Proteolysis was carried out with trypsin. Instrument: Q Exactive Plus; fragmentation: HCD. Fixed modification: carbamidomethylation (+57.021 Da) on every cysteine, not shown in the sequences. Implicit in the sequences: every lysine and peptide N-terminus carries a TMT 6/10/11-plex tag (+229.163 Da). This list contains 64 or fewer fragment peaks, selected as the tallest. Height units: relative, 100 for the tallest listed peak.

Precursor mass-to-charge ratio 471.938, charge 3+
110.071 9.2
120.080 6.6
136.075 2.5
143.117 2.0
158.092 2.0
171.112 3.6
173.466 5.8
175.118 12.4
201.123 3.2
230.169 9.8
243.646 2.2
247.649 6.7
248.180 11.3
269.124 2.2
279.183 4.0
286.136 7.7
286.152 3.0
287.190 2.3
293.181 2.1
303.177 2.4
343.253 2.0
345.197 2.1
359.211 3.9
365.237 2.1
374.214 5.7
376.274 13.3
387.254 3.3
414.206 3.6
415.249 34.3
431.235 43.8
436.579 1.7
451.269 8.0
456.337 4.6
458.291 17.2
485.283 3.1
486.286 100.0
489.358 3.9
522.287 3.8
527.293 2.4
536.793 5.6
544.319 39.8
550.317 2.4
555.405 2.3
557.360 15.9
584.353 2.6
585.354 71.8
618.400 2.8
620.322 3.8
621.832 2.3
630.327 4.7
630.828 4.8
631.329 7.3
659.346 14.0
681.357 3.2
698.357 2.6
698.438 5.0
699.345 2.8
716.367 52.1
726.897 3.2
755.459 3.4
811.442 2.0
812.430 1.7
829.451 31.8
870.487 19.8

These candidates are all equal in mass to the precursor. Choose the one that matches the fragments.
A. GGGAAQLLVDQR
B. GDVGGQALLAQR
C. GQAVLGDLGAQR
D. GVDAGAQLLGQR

Answer: C
Match counts for b and y ions: 3 for A, 4 for B, 15 for C and 3 for D.

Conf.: 99%
Peaks accounted for: AV-CO internal = 143.117, y1-NH3 = 158.092, AV internal = 171.112, y1 = 175.118, tag ion = 230.169, y2-NH3 = 286.152, b1 = 287.190, y2 = 303.177, y3 = 374.214, a2 = 387.254, y4-NH3 = 414.206, b2 = 415.249, y4 = 431.235, a3 = 458.291, b3 = 486.286, y5-NH3 = 527.293, y5 = 544.319, a4 = 557.360, b4 = 585.354, y6 = 659.346, y7-H2O = 698.357, b5 = 698.438, y7-NH3 = 699.345, y7 = 716.367, b6 = 755.459, y8-H2O = 811.442, y8-NH3 = 812.430, y8 = 829.451, b7 = 870.487